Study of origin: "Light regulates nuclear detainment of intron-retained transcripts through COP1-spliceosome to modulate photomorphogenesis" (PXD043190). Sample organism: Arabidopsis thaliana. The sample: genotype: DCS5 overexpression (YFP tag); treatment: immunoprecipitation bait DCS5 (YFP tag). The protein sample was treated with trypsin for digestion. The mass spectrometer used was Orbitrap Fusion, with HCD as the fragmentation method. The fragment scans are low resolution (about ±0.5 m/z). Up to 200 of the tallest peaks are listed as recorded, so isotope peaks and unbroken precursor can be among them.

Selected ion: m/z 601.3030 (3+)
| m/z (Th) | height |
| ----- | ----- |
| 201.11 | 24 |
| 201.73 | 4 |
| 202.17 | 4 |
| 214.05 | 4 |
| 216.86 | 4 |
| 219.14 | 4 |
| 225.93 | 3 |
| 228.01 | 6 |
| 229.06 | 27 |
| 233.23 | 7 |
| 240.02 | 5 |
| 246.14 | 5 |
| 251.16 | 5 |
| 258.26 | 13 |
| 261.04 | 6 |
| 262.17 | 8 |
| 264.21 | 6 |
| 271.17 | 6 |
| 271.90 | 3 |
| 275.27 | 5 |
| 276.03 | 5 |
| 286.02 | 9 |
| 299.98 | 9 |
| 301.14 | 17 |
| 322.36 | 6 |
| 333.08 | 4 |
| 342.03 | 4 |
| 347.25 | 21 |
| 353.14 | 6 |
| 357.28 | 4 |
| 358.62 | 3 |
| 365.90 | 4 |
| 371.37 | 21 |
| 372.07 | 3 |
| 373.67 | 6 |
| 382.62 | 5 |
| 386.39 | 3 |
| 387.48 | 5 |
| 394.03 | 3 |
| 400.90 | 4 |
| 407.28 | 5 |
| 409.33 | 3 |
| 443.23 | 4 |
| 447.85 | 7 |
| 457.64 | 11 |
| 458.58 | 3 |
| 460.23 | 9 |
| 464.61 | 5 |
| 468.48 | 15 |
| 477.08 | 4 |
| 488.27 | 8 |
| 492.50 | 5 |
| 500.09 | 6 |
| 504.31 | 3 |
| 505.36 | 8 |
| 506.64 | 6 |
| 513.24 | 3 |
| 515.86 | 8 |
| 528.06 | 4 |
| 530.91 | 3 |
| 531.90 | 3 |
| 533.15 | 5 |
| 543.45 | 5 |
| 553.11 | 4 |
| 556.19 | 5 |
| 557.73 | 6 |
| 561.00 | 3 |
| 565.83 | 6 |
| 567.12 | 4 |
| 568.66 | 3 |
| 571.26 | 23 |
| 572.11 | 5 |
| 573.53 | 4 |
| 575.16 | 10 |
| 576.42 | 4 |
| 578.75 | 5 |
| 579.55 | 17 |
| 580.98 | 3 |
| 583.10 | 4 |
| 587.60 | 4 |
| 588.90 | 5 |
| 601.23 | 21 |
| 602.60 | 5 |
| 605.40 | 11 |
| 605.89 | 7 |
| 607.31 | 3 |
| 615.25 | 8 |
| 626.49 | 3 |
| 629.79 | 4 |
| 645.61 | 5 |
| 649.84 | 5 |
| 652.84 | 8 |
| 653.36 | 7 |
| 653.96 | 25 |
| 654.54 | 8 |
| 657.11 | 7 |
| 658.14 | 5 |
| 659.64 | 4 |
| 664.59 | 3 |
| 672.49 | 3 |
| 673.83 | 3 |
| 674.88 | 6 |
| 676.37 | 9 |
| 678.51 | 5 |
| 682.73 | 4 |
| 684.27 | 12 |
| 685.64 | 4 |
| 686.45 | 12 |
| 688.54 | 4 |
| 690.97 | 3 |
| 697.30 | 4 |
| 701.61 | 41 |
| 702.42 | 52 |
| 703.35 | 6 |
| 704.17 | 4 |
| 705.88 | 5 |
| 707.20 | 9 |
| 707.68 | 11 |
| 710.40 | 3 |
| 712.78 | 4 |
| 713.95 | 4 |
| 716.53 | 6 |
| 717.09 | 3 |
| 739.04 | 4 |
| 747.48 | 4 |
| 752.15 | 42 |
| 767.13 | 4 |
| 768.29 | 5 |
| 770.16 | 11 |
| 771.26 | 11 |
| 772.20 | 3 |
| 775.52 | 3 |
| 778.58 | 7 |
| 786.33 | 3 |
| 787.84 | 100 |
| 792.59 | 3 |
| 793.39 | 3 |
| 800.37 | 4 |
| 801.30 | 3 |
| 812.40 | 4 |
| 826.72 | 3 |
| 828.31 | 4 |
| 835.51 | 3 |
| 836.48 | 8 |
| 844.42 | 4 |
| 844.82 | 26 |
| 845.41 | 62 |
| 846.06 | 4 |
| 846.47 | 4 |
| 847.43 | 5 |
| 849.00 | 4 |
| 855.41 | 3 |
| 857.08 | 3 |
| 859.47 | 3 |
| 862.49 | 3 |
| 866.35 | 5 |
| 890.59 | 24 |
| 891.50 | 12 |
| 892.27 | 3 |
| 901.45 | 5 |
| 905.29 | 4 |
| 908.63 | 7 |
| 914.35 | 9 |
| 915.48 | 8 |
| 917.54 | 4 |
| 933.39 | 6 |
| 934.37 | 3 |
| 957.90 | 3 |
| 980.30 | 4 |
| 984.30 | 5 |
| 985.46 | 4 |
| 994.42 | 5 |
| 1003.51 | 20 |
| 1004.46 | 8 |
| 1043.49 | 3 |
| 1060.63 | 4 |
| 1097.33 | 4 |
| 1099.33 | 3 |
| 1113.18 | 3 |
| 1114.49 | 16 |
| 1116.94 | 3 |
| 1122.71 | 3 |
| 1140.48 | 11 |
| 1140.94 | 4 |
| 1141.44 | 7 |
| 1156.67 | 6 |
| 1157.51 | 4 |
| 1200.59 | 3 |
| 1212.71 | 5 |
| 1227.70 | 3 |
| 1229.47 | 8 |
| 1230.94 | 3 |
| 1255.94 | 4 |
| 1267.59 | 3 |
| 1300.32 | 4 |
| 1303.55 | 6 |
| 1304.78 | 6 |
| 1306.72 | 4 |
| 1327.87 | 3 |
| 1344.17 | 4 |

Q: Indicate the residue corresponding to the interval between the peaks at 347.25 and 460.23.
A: With a residue mass of 113.08, leucine or isoleucine (L/I) matches the gap of 112.98.

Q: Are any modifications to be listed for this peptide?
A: No modifications to list.

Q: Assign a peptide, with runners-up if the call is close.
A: LDAAQYHIDVTDIAEK (0.99)

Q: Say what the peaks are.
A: a2 at 201.11 | b2 at 229.06 | y2-H2O at 258.26 | y3 at 347.25 | b4 at 371.37 | y4 at 460.23 | y10²⁺ at 571.26 | y5 at 575.16 | b11-H2O²⁺ at 605.40 | y6 at 676.37 | y13²⁺ at 752.15 | y7 at 775.52 | y14²⁺ at 787.84 | y15²⁺ at 844.82 | y8 at 890.59 | y8+i at 891.50 | y9 at 1003.51 | y9+i at 1004.46 | y10 at 1140.48 | b11 at 1227.70

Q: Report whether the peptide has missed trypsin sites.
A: None were missed.

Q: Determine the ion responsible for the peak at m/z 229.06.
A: The ion b2 gives the peak at m/z 229.06; it corresponds to the first 2 residues (LD), charge 1+.

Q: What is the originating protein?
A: EMB2765 (AXX17_At2g35650, A0A178VV92), residues 681 to 696; number of other genes with the same peptide: 4.

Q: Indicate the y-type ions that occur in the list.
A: y3, y4, y5, y6, y7, y8, y9, y10, y13, y14 and y15.